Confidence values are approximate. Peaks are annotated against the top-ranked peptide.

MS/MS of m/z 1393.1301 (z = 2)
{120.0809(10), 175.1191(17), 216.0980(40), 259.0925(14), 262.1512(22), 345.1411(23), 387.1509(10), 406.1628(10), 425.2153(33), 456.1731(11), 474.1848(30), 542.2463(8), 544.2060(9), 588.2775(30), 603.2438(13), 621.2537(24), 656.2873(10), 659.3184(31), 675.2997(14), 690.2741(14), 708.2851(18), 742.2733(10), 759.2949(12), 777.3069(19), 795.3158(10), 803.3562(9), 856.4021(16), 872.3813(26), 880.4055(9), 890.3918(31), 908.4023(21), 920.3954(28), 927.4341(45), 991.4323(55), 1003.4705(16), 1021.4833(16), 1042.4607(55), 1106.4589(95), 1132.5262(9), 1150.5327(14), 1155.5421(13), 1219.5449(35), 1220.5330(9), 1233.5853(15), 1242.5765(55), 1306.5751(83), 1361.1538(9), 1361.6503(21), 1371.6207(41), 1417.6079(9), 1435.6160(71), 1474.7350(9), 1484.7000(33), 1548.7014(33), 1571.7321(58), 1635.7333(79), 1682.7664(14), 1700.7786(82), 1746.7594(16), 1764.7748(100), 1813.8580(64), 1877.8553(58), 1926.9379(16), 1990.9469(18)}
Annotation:
- y15, 1764.7748
- y9, 1106.4589
- y11, 1306.5751
- y15-CH4SO, 1700.7786
- y14, 1635.7333
- y12, 1435.6160
- y16-CH4SO, 1813.8580
- y16, 1877.8553
- y14-CH4SO, 1571.7321
- y9-CH4SO, 1042.4607
- y11-CH4SO, 1242.5765
- y8, 991.4323
- y8-CH4SO, 927.4341
- y12-CH4SO, 1371.6207
- b2, 216.0980
- y10, 1219.5449
- y3, 425.2153
- y13, 1548.7014
- y13-CH4SO, 1484.7000
- b8-H2O, 890.3918
- y5, 659.3184
- y4, 588.2775
- b4, 474.1848
- y7, 920.3954
- b5, 621.2537
- b3, 345.1411
- y2, 262.1512
- b8, 908.4023
- b7-H2O, 777.3069
- b6, 708.2851
- y17, 1990.9469
- y1, 175.1191
- b9, 1021.4833
- b9-H2O, 1003.4705
- y7-CH4SO, 856.4021
- y15-H2O, 1746.7594
- y17-CH4SO, 1926.9379
- b6-H2O, 690.2741
- b10, 1150.5327
- int(EE), 259.0925
- b5-H2O, 603.2438
- y10-CH4SO, 1155.5421
- b4-H2O, 456.1731
- int(EEF), 406.1628
- int(QEE), 387.1509
- b7, 795.3158
- imm. F, 120.0809
- b11-NH3, 1220.5330
- a8, 880.4055
- b10-H2O, 1132.5262
- y12-H2O, 1417.6079
Suggested sequence: SQEEFSSLIESLESIDANM[+15.9949]AYYSR
Reliability: 99%
Monoisotopic mass: 2784.2436 Da | Explained intensity: 91% | Bond coverage: 21 of 23 | Residues the ladder does not order: S1-Q2, N18-M19

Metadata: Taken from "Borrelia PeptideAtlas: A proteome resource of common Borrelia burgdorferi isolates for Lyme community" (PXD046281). Sampled organism(s): Borreliella burgdorferi. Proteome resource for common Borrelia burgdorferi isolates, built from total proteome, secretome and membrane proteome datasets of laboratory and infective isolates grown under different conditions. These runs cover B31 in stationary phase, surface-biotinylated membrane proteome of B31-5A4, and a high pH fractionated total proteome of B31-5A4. Recorded for this sample: run type: fraction series; strain: B31-5A4; extract: total proteome, high pH reversed-phase fractionation; fraction: fraction 3.